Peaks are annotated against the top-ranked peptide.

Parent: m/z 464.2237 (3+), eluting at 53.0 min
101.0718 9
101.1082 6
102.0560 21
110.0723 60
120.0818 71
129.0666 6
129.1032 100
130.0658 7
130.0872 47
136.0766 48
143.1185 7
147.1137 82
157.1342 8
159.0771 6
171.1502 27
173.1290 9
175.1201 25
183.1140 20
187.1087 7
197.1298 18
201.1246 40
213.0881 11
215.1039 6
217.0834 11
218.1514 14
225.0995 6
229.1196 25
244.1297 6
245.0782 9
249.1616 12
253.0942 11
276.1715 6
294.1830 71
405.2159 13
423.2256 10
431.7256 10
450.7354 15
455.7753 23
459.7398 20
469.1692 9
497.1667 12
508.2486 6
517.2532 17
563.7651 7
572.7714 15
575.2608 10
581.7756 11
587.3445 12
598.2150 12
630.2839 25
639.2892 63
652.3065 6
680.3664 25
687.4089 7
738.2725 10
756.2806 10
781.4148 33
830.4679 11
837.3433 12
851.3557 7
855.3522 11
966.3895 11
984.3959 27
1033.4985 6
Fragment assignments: y1 at 147.1137; y2 at 294.1830; y3 at 423.2256; y6 at 680.3664; y7 at 781.4148; y8++ at 459.7398; y9 at 1033.4985; y9++ at 517.2532; y10++ at 581.7756; y11++ at 639.2892; b2 at 229.1196; y1-H2O at 129.1032; y1-NH3 at 130.0872; y2-H2O at 276.1715; y3-H2O at 405.2159; y8-H2O++ at 450.7354; y9-H2O++ at 508.2486; y10-H2O++ at 572.7714; y11-H2O++ at 630.2839; b8-H2O at 851.3557; a2 at 201.1246; internal TG at 159.0771; internal DE-CO at 217.0834; internal DH-CO at 225.0995; internal DE at 245.0782; internal DH at 253.0942; internal DEDH at 497.1667; imm. K at 101.1082; imm. E at 102.0560; imm. H at 110.0723; imm. F at 120.0818
Putative peptide: LDEDHTGTVEFK
Estimated probability: 0.99
Mods: none
Formula: C60H91N15O23
Calculated mass: 1389.6412 Da
Error: +5.8 ppm
Intensity explained: 66%
Precursor neutral mass: 1389.649 Da
Residues the ladder does not order: G7-V9

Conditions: Source organism: Homo sapiens. Recorded for this sample: material: saliva; clinical group: healthy; fraction: 5. The experiment used HCD for fragmentation.